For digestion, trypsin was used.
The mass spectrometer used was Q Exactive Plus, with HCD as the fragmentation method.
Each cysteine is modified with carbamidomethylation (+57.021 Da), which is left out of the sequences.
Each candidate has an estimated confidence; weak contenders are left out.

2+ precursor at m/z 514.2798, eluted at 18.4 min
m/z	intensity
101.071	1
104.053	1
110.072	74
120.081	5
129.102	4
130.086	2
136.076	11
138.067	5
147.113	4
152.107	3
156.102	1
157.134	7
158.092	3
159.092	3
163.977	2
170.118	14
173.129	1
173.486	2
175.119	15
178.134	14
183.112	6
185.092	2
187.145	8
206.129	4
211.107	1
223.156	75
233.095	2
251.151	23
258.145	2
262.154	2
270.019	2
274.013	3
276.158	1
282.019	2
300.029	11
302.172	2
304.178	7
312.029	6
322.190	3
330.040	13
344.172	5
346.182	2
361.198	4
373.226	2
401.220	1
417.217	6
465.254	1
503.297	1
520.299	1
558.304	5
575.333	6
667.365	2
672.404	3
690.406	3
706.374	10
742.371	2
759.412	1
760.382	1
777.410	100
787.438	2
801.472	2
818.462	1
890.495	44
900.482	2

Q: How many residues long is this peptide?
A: The peptide has 7 residues.

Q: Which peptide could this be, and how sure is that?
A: HIAMK[+86.0368]WR (90%)

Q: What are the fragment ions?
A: {"777.410": "y5", "223.156": "a2", "110.072": "imm H", "890.495": "y6", "251.151": "b2", "175.119": "y1", "706.374": "y4", "304.178": "b3-H2O", "417.217": "internal-AMK[+86.0368]", "575.333": "y3", "344.172": "y2-NH3", "558.304": "y3-NH3", "361.198": "y2", "158.092": "y1-NH3", "322.190": "b3", "159.092": "imm W", "346.182": "internal-MK[+86.0368]", "373.226": "internal-K[+86.0368]W-CO", "667.365": "b5", "760.382": "y5-NH3", "401.220": "internal-K[+86.0368]W", "104.053": "imm M"}

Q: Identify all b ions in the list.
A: b2, b3 and b5.

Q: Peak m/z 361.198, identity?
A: m/z 361.198 is assigned as y2, that is, the last 2 residues (WR), charge 1+.

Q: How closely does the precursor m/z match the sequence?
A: The calculated m/z is 514.2789, so the error is +1.7 ppm.

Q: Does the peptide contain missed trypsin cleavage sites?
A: Missed sites: 0.